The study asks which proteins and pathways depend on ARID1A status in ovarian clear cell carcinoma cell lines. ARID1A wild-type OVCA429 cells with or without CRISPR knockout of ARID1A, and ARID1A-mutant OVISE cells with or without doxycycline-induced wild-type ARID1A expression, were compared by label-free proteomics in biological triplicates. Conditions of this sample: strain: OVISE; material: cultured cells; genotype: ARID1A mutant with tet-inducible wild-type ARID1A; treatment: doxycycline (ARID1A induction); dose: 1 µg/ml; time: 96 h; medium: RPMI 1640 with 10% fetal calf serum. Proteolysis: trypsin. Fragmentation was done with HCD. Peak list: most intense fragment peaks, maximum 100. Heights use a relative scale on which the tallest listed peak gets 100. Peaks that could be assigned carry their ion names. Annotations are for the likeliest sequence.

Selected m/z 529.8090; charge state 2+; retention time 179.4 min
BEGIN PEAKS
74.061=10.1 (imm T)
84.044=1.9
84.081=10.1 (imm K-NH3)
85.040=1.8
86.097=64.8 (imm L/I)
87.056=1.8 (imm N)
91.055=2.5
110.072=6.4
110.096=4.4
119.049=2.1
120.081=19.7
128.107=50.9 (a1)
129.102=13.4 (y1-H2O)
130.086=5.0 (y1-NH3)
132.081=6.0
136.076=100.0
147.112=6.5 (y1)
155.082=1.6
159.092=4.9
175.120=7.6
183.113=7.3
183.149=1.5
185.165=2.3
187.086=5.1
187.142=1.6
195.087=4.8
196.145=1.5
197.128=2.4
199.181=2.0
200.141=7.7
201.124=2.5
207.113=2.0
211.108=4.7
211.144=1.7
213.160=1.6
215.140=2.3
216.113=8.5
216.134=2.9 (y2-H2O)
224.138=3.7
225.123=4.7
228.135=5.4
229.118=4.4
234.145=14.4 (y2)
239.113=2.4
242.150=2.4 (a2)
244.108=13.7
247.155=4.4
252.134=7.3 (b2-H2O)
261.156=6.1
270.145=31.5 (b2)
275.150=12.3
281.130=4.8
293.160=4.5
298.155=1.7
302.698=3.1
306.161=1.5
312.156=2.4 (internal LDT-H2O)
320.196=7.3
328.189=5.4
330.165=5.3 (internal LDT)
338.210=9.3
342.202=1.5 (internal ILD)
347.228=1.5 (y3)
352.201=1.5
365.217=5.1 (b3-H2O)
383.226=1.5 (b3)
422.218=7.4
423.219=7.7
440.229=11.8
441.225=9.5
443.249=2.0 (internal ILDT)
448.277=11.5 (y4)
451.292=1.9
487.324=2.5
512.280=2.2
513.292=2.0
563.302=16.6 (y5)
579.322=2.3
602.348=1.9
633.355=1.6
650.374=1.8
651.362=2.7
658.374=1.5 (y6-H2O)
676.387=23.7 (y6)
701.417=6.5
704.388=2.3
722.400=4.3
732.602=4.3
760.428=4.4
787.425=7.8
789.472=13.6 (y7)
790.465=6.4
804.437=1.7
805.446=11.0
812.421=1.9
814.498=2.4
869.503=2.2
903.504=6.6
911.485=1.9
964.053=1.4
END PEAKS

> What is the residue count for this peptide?
Peptide length = 9 residues.

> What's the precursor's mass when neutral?
Evaluating 2 × (m/z − 1.00728) gives 1057.603 Da.

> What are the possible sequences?
[Acetyl]-LNILDTLSK (99%)

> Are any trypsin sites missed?
None present.